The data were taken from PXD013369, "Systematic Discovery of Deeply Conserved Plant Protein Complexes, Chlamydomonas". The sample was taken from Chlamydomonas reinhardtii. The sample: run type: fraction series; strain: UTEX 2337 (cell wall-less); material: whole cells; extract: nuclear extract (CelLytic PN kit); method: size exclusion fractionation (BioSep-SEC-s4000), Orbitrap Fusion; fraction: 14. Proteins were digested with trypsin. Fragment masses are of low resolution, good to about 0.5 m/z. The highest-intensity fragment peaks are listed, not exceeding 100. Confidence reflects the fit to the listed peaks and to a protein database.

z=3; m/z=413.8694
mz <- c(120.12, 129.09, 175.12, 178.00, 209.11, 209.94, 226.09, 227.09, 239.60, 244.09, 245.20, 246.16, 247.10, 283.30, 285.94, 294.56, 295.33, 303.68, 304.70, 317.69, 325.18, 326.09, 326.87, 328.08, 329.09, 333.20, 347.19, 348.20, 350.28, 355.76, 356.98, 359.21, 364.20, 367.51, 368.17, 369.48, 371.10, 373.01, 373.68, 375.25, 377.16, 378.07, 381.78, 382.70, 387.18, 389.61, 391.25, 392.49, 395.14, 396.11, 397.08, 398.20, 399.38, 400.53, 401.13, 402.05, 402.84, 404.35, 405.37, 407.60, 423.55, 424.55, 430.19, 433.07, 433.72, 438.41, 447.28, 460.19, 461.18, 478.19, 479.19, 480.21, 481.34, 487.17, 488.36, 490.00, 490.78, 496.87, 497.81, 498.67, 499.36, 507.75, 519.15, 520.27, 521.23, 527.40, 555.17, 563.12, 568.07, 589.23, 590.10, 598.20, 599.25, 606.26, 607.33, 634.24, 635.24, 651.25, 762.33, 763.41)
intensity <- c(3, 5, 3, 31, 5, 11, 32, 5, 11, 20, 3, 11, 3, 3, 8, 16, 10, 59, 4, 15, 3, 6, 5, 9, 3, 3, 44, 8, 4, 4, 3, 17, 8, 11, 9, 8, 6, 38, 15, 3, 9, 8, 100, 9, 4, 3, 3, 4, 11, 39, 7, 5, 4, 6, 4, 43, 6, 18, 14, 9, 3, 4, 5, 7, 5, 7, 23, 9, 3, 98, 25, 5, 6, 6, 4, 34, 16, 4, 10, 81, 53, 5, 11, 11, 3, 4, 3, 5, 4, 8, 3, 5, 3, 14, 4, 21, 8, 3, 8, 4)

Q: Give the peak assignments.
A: 381.78 is b6^2; 478.19 is y4; 498.67 is y8^2; 303.68 is y5^2; 347.19 is y3; 402.05 is a3; 226.09 is b2-H2O; 479.19 is y4 13C; 447.28 is b7^2; 634.24 is b5; 244.09 is b2; 317.69 is b5^2; 606.26 is y5; 246.16 is y2; 239.60 is y4^2; 497.81 is b8^2; 460.19 is y4-H2O; 377.16 is y6^2; 635.24 is b5 13C; 762.33 is b6; 487.17 is b4; 430.19 is b3; 763.41 is b6 13C; 607.33 is y5 13C; 175.12 is y1; 120.12 is imm(F)

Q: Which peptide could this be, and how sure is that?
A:
#1 DKWGFQMTAR, probability 0.99

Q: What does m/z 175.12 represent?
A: For m/z 175.12, the assignment is y1: the last residue (R), charge 1+.

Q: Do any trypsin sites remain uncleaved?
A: Yes; the enzyme missed 1, after K2.

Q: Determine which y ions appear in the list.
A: y1, y2, y3, y4, y5, y6 and y8.